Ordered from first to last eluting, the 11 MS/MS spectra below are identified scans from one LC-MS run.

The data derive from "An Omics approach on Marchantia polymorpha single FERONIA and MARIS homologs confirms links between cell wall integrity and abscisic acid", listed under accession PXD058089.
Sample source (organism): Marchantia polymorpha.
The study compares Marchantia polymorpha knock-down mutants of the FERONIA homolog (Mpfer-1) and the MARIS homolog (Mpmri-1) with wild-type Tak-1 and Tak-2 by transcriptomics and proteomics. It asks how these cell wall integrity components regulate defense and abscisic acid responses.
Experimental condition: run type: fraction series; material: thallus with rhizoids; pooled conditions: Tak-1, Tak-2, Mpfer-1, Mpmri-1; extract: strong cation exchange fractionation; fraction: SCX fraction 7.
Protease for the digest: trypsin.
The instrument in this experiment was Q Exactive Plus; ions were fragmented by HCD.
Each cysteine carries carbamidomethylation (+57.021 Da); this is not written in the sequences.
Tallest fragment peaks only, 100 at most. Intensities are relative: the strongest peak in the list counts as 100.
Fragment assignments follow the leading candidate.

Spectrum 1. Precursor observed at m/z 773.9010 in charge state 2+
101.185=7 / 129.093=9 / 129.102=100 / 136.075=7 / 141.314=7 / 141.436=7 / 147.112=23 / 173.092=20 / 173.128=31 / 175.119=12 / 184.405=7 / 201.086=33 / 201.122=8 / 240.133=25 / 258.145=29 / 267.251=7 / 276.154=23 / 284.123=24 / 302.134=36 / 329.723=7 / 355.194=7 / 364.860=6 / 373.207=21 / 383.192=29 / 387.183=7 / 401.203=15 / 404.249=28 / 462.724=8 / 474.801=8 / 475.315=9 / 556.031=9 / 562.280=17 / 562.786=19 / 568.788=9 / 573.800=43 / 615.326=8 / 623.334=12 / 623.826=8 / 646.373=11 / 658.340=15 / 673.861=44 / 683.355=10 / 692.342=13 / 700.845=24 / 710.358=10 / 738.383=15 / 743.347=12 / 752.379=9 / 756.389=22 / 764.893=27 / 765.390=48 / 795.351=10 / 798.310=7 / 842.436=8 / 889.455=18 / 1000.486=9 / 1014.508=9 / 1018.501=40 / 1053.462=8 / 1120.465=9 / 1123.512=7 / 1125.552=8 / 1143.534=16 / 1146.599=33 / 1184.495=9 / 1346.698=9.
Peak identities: 147.112 y1 +K, 276.154 y2 +E, 404.249 y3 +K, 646.373 y5 +LE, 889.455 y7 +NE, 1018.501 y8 +E, 1146.599 y9 +K, 573.800 y9++, 623.334 y10++ +V, 1346.698 y11 +T, 673.861 y11++, 738.383 y12++ +E, 201.086 b2 +AE, 302.134 b3 +T, 401.203 b4 +V, 658.340 b6 +KE, 1014.508 b9 +NEL, 1143.534 b10 +E, 700.845 b12++ +KE, 129.102 y1-H2O, 258.145 y2-H2O, 1000.486 y8-H2O, 284.123 b3-H2O, 383.192 b4-H2O, 1125.552 b10-H2O, 692.342 b12-NH3++, 173.092 a2, 373.207 a4, 764.893 p-H2O++, 765.390 p-NH3++, 173.128 internal TV-CO, 201.122 internal TV, 387.183 internal EKE
What it could be:
1. AETVKENELEKEK - 99%
Calculated monoisotopic mass: 1545.7886 Da; Precursor error: -0.8 ppm; Bonds covered: 11 of 12; Observed mass: 1545.787 Da

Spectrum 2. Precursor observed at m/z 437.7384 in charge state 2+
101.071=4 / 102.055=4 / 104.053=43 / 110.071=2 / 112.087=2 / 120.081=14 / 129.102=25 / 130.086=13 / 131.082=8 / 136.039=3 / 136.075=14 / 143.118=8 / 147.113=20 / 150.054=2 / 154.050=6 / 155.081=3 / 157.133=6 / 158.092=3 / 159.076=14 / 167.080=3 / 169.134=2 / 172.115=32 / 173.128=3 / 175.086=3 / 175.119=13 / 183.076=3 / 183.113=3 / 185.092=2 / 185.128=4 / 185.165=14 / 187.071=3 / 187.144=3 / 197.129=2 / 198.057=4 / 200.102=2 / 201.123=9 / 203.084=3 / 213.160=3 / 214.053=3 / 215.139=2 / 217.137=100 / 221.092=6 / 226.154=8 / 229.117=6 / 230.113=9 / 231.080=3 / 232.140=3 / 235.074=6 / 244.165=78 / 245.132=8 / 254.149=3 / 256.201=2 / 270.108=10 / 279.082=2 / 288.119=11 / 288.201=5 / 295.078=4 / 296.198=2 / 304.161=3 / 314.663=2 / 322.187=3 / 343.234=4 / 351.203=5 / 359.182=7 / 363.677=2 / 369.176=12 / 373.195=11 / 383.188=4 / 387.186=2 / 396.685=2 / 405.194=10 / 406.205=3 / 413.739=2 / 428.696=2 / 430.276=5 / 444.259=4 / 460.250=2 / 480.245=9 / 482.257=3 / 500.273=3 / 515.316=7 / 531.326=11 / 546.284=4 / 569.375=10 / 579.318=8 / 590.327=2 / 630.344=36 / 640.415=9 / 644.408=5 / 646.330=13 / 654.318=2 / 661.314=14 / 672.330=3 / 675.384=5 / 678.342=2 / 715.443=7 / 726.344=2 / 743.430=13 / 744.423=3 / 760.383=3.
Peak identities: 147.113 y1 +K, 244.165 y2 +P, 343.234 y3 +V, 515.316 y5 +AT, 630.344 y6 +D, 743.430 y7 +I, 245.132 b2 +MI, 129.102 y1-H2O, 130.086 y1-NH3, 226.154 y2-H2O, 217.137 a2, 270.108 internal DAT-H2O, 288.119 internal DAT, 387.186 internal DATV, 104.053 immonium M
What it could be:
1. MIDATVPK - 99%
Calculated monoisotopic mass: 873.4630 Da; Precursor error: -0.8 ppm; Bonds covered: 6 of 7; Species: Marchantia polymorpha; Observed mass: 873.462 Da
Likely interfering peptide: SAALTAAIR, 2+, precursor 437.26. Ions: 159.076 b2, 175.119 y1, 230.113 b3, 288.201 y2, 430.276 y4, 531.326 y5, 644.408 y6, 715.443 y7

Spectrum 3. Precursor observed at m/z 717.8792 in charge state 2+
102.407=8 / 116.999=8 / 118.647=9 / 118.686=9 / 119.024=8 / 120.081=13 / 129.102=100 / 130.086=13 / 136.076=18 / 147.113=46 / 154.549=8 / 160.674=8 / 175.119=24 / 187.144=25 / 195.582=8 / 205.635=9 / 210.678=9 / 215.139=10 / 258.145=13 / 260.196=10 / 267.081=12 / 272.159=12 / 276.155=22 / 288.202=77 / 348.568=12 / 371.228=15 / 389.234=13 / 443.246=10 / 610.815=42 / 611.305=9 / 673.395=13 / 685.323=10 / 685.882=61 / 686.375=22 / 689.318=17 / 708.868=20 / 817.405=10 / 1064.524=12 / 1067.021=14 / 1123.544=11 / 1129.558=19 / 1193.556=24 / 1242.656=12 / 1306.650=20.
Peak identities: 147.113 y1 +K, 276.155 y2 +E, 389.234 y3 +L, 1064.524 y9, 1193.556 y10 +E, 1306.650 y11 +L, 371.228 b3 +KLE, 817.405 b7, 129.102 y1-H2O, 130.086 y1-NH3, 258.145 y2-H2O, 1242.656 y11-CH4SO, 708.868 p-H2O++
What it could be:
1. KLEAM[Oxidation]EVQTLEK - 99%
Calculated monoisotopic mass: 1433.7436 Da; Precursor error: +0.2 ppm; Bonds covered: 7 of 11; Observed mass: 1433.744 Da

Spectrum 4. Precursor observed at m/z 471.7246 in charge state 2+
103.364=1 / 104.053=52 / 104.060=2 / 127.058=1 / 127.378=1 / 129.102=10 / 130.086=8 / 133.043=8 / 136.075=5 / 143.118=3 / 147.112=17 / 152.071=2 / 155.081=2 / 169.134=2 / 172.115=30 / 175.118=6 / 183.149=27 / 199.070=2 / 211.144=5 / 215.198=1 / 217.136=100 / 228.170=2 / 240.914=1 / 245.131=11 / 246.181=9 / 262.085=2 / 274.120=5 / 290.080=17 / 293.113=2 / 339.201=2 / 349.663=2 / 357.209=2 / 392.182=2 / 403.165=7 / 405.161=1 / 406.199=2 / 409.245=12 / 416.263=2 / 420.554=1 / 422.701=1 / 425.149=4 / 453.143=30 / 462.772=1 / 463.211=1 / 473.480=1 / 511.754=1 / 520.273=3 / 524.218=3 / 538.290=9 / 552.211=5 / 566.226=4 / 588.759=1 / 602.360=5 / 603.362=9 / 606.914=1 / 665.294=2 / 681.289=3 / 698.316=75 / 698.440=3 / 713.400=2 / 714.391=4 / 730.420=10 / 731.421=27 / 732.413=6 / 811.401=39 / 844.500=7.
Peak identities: 147.112 y1 +K, 246.181 y2 +V, 409.245 y3 +Y, 538.290 y4 +E, 698.316 y5 +C, 349.663 y5++, 811.401 y6 +L, 406.199 y6++, 245.131 b2 +ML, 405.161 b3 +C, 129.102 y1-H2O, 130.086 y1-NH3, 228.170 y2-H2O, 520.273 y4-H2O, 681.289 y5-NH3, 217.136 a2, 463.211 p-NH3++, 262.085 internal CE-CO, 274.120 internal LC, 290.080 internal CE, 293.113 internal EY, 392.182 internal EYV, 403.165 internal LCE, 453.143 internal CEY, 552.211 internal CEYV, 566.226 internal LCEY, 104.053 immonium M, 133.043 immonium C(cam), 136.075 immonium Y
What it could be:
1. MLCEYVK - 99%
Calculated monoisotopic mass: 941.4351 Da; Precursor error: -0.4 ppm; Bonds covered: 6 of 6; Species: Marchantia polymorpha; Observed mass: 941.435 Da

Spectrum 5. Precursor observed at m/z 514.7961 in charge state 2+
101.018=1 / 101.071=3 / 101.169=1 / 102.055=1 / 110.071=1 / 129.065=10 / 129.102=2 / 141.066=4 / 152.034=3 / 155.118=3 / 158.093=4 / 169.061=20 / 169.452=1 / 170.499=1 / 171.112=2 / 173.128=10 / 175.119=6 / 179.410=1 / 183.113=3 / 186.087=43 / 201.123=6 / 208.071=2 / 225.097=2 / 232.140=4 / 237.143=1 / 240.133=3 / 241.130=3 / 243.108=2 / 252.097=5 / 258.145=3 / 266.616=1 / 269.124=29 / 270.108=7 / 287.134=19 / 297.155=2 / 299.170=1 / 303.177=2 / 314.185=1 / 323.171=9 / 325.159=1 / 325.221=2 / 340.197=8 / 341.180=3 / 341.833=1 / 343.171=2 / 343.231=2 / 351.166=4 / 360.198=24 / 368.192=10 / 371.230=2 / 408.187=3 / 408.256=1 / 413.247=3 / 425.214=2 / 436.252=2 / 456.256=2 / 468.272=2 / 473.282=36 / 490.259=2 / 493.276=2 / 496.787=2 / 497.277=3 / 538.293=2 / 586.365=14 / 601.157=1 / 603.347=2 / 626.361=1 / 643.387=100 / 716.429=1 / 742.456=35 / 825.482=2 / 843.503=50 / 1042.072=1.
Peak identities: 175.119 y1 +R, 232.140 y2 +G, 303.177 y3 +A, 360.198 y4 +G, 473.282 y5 +I, 237.143 y5++, 586.365 y6 +I, 643.387 y7 +G, 742.456 y8 +V, 843.503 y9 +T, 186.087 b2 +GQ, 287.134 b3 +T, 343.171 y4-NH3, 456.256 y5-NH3, 626.361 y7-NH3, 413.247 y9-H2O++, 169.061 b2-NH3, 269.124 b3-H2O, 270.108 b3-NH3, 368.192 b4-H2O, 425.214 b5-H2O, 538.293 b6-H2O, 158.093 a2, 129.065 internal GA, 171.112 internal GI, 173.128 internal TV-CO, 183.113 internal TV-H2O, 201.123 internal TV, 240.133 internal TVG-H2O, 258.145 internal TVG, 299.170 internal IGAG, 371.230 internal TVGI, 101.071 immonium Q
What it could be:
1. GQTVGIIGAGR - 99%
Calculated monoisotopic mass: 1027.5774 Da; Precursor error: +0.2 ppm; Bonds covered: 9 of 10; Species: Marchantia polymorpha; Observed mass: 1027.578 Da

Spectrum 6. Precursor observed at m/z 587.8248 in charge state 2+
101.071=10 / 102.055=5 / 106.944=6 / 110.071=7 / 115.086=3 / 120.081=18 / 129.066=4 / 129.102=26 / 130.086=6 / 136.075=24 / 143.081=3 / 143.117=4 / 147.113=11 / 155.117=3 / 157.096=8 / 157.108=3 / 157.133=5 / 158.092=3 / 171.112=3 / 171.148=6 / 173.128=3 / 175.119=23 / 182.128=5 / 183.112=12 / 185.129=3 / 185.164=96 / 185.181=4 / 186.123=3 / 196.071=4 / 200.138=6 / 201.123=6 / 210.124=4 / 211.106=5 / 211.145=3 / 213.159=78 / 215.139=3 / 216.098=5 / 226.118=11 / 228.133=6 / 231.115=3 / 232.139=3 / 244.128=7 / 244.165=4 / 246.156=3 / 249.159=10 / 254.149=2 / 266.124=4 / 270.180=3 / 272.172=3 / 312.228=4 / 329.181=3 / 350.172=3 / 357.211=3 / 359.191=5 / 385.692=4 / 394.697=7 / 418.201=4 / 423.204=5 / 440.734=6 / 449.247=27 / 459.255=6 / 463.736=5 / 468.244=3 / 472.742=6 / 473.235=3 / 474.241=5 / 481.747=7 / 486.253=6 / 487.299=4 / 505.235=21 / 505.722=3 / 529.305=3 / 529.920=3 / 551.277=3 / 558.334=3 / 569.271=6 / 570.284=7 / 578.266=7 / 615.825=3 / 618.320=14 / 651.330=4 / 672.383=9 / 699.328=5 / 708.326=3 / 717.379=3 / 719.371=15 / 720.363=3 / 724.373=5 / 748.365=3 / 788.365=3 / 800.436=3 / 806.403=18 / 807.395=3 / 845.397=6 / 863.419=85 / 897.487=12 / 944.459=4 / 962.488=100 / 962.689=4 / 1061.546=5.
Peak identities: 175.119 y1 +R, 418.201 y3 +NE, 505.235 y4 +S, 618.320 y5 +L, 719.371 y6 +T, 806.403 y7 +S, 863.419 y8 +G, 962.488 y9 +V, 481.747 y9++, 1061.546 y10 +V, 213.159 b2 +LV, 312.228 b3 +V, 157.108 y1-H2O, 158.092 y1-NH3, 394.697 y7-H2O++, 423.204 y8-H2O++, 472.742 y9-H2O++, 473.235 y9-NH3++, 185.164 a2, 129.102 internal VG-CO, 157.096 internal VG, 173.128 internal LS-CO, 183.112 internal LS-H2O, 201.123 internal LS, 215.139 internal TL, 226.118 internal VGS-H2O, 244.128 internal VGS, 359.191 internal GSTL, 102.055 immonium E
What it could be:
1. LVVGSTLSNER - 99%
Calculated monoisotopic mass: 1173.6354 Da; Precursor error: -0.3 ppm; Bonds covered: 9 of 10; Observed mass: 1173.635 Da

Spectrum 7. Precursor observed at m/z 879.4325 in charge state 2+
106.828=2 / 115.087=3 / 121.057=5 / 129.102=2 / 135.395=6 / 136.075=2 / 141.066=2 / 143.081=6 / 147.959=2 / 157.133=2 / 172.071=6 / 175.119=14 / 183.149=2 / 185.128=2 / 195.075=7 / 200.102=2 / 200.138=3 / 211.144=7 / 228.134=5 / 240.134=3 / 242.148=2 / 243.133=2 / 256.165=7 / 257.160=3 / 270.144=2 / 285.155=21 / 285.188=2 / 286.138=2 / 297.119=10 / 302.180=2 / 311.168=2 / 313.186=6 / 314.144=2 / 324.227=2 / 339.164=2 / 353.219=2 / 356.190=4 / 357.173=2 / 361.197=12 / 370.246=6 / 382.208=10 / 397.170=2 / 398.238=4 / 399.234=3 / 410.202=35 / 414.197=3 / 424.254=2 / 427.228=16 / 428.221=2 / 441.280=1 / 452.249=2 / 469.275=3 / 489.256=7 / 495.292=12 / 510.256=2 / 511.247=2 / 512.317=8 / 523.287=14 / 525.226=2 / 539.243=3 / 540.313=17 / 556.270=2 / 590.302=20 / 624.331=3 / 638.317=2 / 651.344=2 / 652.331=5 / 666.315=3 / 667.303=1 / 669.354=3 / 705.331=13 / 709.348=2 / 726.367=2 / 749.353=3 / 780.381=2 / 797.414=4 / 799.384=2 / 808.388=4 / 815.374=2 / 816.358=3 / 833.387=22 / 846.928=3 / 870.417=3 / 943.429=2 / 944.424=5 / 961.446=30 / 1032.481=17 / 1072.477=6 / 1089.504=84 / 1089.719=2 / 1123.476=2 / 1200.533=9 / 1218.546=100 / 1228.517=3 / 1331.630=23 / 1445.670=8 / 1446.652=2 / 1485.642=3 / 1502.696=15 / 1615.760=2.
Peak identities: 175.119 y1 +R, 361.197 y2 +W, 489.256 y3 +Q, 590.302 y4 +T, 705.331 y5 +D, 833.387 y6 +Q, 961.446 y7 +Q, 1032.481 y8 +A, 1089.504 y9 +G, 1218.546 y10 +E, 1331.630 y11 +I, 666.315 y11++, 1445.670 y12 +N, 1502.696 y13 +G, 808.388 y14++ +L, 143.081 b2 +AA, 256.165 b3 +L, 313.186 b4 +G, 427.228 b5 +N, 540.313 b6 +I, 669.354 b7 +E, 797.414 b9 +GA, 815.374 y6-H2O, 816.358 y6-NH3, 943.429 y7-H2O, 944.424 y7-NH3, 1072.477 y9-NH3, 1200.533 y10-H2O, 799.384 y14-H2O++, 410.202 b5-NH3, 523.287 b6-NH3, 651.344 b7-H2O, 652.331 b7-NH3, 709.348 b8-NH3, 780.381 b9-NH3, 115.087 a2, 399.234 a5, 512.317 a6, 870.417 p-H2O++, 157.133 internal AL-CO, 172.071 internal GN, 185.128 internal AL, 200.102 internal AQ, 200.138 internal NI-CO, 228.134 internal NI, 242.148 internal ALG, 243.133 internal IE, 285.155 internal LGN, 339.164 internal NIE-H2O, 356.190 internal ALGN, 357.173 internal NIE, 398.238 internal LGNI, 414.197 internal GNIE
What it could be:
1. AALGNIEGAQQDTQWR - 99%
Calculated monoisotopic mass: 1756.8493 Da; Precursor error: +0.7 ppm; Bonds covered: 14 of 15; Observed mass: 1756.850 Da

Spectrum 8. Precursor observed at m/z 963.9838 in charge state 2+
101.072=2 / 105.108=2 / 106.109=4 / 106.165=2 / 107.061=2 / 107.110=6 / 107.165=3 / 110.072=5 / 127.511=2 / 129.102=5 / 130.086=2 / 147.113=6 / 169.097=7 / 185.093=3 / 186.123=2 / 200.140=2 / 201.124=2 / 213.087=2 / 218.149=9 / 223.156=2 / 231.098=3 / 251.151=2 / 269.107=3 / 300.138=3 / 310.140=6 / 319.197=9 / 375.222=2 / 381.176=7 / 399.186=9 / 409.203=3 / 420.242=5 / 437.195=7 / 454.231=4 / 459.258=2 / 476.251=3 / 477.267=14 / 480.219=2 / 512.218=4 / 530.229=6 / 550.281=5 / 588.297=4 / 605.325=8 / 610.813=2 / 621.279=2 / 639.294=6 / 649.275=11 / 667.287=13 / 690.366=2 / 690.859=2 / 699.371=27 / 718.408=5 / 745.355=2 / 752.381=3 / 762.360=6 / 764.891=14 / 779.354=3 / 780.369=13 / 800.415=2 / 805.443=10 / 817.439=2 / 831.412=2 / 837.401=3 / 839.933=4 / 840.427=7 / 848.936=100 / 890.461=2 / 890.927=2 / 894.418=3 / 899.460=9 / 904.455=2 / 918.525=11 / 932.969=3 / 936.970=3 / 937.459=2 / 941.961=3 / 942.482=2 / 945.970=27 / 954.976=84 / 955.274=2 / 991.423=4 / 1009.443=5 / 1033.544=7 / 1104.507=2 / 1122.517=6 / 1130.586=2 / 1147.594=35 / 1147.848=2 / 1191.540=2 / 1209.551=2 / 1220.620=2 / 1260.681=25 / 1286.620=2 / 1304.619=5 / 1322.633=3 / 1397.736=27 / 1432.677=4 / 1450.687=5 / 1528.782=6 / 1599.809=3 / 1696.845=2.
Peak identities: 147.113 y1 +K, 218.149 y2 +A, 319.197 y3 +T, 420.242 y4 +T, 477.267 y5 +G, 605.325 y6 +Q, 718.408 y7 +L, 805.443 y8 +S, 918.525 y9 +L, 1033.544 y10 +D, 1147.594 y11 +N, 1260.681 y12 +I, 1397.736 y13 +H, 699.371 y13++, 1528.782 y14 +M, 764.891 y14++, 1599.809 y15 +A, 800.415 y15++, 1696.845 y16 +P, 848.936 y16++, 899.460 y17++ +T, 231.098 b2 +ET, 399.186 b4 +PA, 530.229 b5 +M, 667.287 b6 +H, 780.369 b7 +I, 894.418 b8 +N, 1009.443 b9 +D, 1122.517 b10 +L, 1209.551 b11 +S, 1322.633 b12 +L, 1450.687 b13 +Q, 890.927 b17++, 129.102 y1-H2O, 130.086 y1-NH3, 200.140 y2-H2O, 201.124 y2-NH3, 459.258 y5-H2O, 588.297 y6-NH3, 690.366 y13-H2O++, 690.859 y13-NH3++, 839.933 y16-H2O++, 840.427 y16-NH3++, 890.461 y17-H2O++, 213.087 b2-H2O, 310.140 b3-H2O, 381.176 b4-H2O, 512.218 b5-H2O, 649.275 b6-H2O, 762.360 b7-H2O, 991.423 b9-H2O, 1104.507 b10-H2O, 1191.540 b11-H2O, 1304.619 b12-H2O, 1432.677 b13-H2O, 745.355 b14-H2O++, 639.294 a6, 954.976 p-H2O++, 169.097 internal PA, 223.156 internal HI-CO, 251.151 internal HI, 269.107 internal MH, 300.138 internal PAM, 437.195 internal PAMH, 480.219 internal HIND, 550.281 internal PAMHI, 101.072 immonium Q, 110.072 immonium H
What it could be:
1. ETPAMHINDLSLQGTTAK - 99%
Calculated monoisotopic mass: 1925.9517 Da; Precursor error: +0.7 ppm; Bonds covered: 17 of 17; Species: Marchantia polymorpha; Observed mass: 1925.953 Da

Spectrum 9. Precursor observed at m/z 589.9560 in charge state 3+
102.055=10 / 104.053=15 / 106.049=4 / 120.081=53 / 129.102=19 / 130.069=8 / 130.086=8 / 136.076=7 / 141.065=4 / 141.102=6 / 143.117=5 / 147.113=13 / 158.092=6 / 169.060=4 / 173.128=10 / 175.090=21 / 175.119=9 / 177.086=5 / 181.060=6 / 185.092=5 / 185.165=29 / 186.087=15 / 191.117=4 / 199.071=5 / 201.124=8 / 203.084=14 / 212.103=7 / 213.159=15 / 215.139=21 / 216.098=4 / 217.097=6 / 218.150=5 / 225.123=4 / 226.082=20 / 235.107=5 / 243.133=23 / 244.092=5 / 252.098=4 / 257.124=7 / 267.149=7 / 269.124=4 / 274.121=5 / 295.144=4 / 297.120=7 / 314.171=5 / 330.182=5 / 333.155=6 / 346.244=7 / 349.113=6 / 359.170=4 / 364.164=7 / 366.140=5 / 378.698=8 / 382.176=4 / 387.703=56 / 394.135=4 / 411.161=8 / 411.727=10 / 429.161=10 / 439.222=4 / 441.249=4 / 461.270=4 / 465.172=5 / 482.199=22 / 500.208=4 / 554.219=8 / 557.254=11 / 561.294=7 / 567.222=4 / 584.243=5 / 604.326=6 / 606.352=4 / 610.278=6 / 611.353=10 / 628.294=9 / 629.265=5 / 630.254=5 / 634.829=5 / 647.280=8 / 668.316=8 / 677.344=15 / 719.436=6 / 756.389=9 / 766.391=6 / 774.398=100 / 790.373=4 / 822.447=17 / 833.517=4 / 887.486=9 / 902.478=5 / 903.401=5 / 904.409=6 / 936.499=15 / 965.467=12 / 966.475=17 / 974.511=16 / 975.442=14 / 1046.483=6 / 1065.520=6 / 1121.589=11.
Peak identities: 147.113 y1 +K, 218.150 y2 +A, 346.244 y3 +K, 461.270 y4 +D, 677.344 y6 +SE, 774.398 y7 +P, 387.703 y7++, 887.486 y8 +L, 974.511 y9 +S, 1121.589 y10 +F, 561.294 y10++, 634.829 y11++ +F, 244.092 b2 +EN, 500.208 b5 +ANA, 647.280 b6 +F, 129.102 y1-H2O, 130.086 y1-NH3, 201.124 y2-NH3, 756.389 y7-H2O, 378.698 y7-H2O++, 226.082 b2-H2O, 297.120 b3-H2O, 411.161 b4-H2O, 482.199 b5-H2O, 629.265 b6-H2O, 630.254 b6-NH3, 102.055 a1, 216.098 a2, 158.092 internal NA-CO, 185.092 internal PS, 186.087 internal NA, 217.097 internal FS-H2O, 235.107 internal FS, 257.124 internal ANA, 267.149 internal FF-CO, 295.144 internal FF, 333.155 internal NAF, 364.164 internal FFS-H2O, 382.176 internal FFS, 429.161 internal PSED, 557.254 internal PSEDK, 628.294 internal PSEDKA, 120.081 immonium F
What it could be:
1. ENANAFFSLPSEDKAK - 99%
Calculated monoisotopic mass: 1766.8475 Da; Precursor error: -0.8 ppm; Bonds covered: 11 of 15; Observed mass: 1766.846 Da

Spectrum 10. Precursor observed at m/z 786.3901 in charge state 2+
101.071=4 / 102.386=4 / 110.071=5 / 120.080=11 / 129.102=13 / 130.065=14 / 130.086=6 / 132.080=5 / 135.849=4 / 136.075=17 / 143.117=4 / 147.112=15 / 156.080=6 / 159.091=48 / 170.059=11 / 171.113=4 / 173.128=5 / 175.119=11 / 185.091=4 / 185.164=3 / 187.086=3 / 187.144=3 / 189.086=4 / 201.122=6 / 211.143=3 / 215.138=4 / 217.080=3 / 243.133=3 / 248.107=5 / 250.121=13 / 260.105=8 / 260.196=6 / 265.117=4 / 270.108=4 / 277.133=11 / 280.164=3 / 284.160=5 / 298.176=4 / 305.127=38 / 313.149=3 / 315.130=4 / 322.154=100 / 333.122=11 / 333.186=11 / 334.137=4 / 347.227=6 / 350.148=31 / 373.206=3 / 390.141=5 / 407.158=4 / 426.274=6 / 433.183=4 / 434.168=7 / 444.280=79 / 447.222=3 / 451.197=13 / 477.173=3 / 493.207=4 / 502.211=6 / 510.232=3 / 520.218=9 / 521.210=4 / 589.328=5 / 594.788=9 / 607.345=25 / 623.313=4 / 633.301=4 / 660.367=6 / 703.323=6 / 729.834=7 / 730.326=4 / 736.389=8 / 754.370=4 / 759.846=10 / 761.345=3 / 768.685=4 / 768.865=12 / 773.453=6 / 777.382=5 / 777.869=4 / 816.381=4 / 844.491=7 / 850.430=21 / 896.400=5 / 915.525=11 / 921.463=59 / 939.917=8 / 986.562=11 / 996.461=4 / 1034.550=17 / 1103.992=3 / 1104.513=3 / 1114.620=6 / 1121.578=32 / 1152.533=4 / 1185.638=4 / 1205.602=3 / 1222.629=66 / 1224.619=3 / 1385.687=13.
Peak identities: 147.112 y1 +K, 260.196 y2 +L, 347.227 y3 +S, 444.280 y4 +P, 607.345 y5 +Y, 736.389 y6 +E, 850.430 y7 +N, 921.463 y8 +A, 1034.550 y9 +I, 1121.578 y10 +S, 1222.629 y11 +T, 1385.687 y12 +Y, 350.148 b2 +WY, 451.197 b3 +T, 129.102 y1-H2O, 130.086 y1-NH3, 426.274 y4-H2O, 589.328 y5-H2O, 1205.602 y11-NH3, 433.183 b3-H2O, 520.218 b4-H2O, 633.301 b5-H2O, 322.154 a2, 777.382 p-H2O++, 777.869 p-NH3++, 173.128 internal SI-CO, 185.091 internal PS, 189.086 internal TS, 201.122 internal SI, 265.117 internal YT, 280.164 internal PSL-H2O, 298.176 internal PSL, 315.130 internal ANE, 373.206 internal TSIA, 407.158 internal NEY, 136.075 immonium Y, 159.091 immonium W
What it could be:
1. WYTSIANEYPSLK - 99%
Calculated monoisotopic mass: 1570.7668 Da; Precursor error: -0.7 ppm; Bonds covered: 12 of 12; Species: Marchantia polymorpha; Observed mass: 1570.766 Da

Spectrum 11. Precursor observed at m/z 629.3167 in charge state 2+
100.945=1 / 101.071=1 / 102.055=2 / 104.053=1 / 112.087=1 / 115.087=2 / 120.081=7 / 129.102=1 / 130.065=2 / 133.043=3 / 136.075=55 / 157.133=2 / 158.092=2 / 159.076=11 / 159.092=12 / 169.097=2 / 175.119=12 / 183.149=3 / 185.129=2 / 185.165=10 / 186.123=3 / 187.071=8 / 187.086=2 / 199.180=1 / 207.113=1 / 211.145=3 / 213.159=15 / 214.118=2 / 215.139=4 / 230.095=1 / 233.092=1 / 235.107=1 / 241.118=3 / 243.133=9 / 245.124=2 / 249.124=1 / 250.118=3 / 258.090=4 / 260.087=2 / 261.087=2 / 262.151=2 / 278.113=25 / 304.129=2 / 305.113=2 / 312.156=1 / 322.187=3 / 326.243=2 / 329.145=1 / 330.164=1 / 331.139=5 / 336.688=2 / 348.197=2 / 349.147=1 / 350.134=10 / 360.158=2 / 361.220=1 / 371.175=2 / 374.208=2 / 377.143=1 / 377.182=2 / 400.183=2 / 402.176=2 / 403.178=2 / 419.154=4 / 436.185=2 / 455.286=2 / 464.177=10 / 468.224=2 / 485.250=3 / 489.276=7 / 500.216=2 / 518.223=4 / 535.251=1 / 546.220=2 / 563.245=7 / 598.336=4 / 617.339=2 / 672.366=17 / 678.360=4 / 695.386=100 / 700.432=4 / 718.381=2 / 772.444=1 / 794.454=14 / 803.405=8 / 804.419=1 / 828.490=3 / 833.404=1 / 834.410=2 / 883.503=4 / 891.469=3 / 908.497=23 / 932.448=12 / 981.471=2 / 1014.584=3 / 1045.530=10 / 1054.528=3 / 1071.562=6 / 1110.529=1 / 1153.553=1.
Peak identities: 175.119 y1 +R, 322.187 y2 +F, 485.250 y3 +Y, 598.336 y4 +L, 695.386 y5 +P, 348.197 y5++, 794.454 y6 +V, 908.497 y7 +N, 1071.562 y8 +Y, 187.071 b2 +DA, 350.134 b3 +Y, 464.177 b4 +N, 563.245 b5 +V, 158.092 y1-NH3, 468.224 y3-NH3, 678.360 y5-NH3, 891.469 y7-NH3, 1054.528 y8-NH3, 546.220 b5-NH3, 159.076 a2, 436.185 a4, 535.251 a5, 183.149 internal PL-CO, 186.123 internal NV-CO, 207.113 internal AY-CO, 211.145 internal PL, 214.118 internal NV, 235.107 internal AY, 250.118 internal YN-CO, 278.113 internal YN, 374.208 internal PLY, 377.182 internal YNV, 112.087 immonium R-NH3, 120.081 immonium F, 136.075 immonium Y
What it could be:
1. DAYNVPLYFR - 99%
Calculated monoisotopic mass: 1256.6190 Da; Precursor error: -0.1 ppm; Bonds covered: 8 of 9; Observed mass: 1256.619 Da